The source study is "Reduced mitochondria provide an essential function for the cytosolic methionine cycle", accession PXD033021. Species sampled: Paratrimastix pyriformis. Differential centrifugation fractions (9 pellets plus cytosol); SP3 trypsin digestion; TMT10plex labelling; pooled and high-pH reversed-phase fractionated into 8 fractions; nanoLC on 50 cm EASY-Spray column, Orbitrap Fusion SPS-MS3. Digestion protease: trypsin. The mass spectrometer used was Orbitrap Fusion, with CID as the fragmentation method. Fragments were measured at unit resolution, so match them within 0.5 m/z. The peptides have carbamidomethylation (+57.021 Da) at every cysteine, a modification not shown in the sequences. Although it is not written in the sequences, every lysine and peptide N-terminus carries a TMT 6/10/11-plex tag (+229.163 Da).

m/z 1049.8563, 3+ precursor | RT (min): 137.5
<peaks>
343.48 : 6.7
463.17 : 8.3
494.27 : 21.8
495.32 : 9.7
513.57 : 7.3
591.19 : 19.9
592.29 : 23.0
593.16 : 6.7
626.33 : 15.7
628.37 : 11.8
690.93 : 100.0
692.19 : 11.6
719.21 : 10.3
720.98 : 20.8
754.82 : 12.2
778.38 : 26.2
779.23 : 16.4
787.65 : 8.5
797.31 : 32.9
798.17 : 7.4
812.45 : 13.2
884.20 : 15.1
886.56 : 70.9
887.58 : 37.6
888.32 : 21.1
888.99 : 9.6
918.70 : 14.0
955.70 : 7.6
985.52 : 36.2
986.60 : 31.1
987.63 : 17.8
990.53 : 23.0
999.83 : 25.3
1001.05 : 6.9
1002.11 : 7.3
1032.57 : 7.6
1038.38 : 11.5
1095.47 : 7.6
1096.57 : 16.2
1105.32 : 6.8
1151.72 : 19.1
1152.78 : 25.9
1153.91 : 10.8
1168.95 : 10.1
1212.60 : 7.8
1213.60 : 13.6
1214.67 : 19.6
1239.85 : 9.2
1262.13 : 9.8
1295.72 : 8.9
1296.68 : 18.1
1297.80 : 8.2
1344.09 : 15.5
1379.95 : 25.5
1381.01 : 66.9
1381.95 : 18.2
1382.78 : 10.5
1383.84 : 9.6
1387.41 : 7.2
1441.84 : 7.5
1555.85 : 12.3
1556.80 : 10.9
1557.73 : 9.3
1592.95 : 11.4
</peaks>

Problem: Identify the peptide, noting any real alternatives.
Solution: IAHCWEVEGEDPLSGSPLEWYSK (prob. 0.99)

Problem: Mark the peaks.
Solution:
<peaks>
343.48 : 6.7 [b1]
463.17 : 8.3 [y2]
494.27 : 21.8 [?]
495.32 : 9.7 [?]
513.57 : 7.3 [?]
591.19 : 19.9 [?]
592.29 : 23.0 [?]
593.16 : 6.7 [?]
626.33 : 15.7 [y3]
628.37 : 11.8 [?]
690.93 : 100.0 [?]
692.19 : 11.6 [y10²⁺]
719.21 : 10.3 [?]
720.98 : 20.8 [b10²⁺]
754.82 : 12.2 [?]
778.38 : 26.2 [b11²⁺]
779.23 : 16.4 [?]
787.65 : 8.5 [?]
797.31 : 32.9 [y12²⁺]
798.17 : 7.4 [?]
812.45 : 13.2 [y4]
884.20 : 15.1 [?]
886.56 : 70.9 [?]
887.58 : 37.6 [?]
888.32 : 21.1 [?]
888.99 : 9.6 [?]
918.70 : 14.0 [?]
955.70 : 7.6 [b15²⁺]
985.52 : 36.2 [?]
986.60 : 31.1 [?]
987.63 : 17.8 [?]
990.53 : 23.0 [?]
999.83 : 25.3 [?]
1001.05 : 6.9 [?]
1002.11 : 7.3 [?]
1032.57 : 7.6 [?]
1038.38 : 11.5 [?]
1095.47 : 7.6 [?]
1096.57 : 16.2 [?]
1105.32 : 6.8 [?]
1151.72 : 19.1 [y7]
1152.78 : 25.9 [?]
1153.91 : 10.8 [?]
1168.95 : 10.1 [b19²⁺]
1212.60 : 7.8 [?]
1213.60 : 13.6 [?]
1214.67 : 19.6 [?]
1239.85 : 9.2 [?]
1262.13 : 9.8 [?]
1295.72 : 8.9 [y9]
1296.68 : 18.1 [?]
1297.80 : 8.2 [?]
1344.09 : 15.5 [?]
1379.95 : 25.5 [?]
1381.01 : 66.9 [?]
1381.95 : 18.2 [?]
1382.78 : 10.5 [?]
1383.84 : 9.6 [?]
1387.41 : 7.2 [?]
1441.84 : 7.5 [?]
1555.85 : 12.3 [b11]
1556.80 : 10.9 [b11 isotope]
1557.73 : 9.3 [?]
1592.95 : 11.4 [y12]
</peaks>

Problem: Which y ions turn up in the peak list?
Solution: y2, y3, y4, y7, y9, y10 and y12.

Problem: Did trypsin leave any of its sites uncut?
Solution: Zero missed sites.

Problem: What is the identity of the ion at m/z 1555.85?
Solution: m/z 1555.85 is labelled b11, which refers to the first 11 residues (IAHCWEVEGED), charge 1+.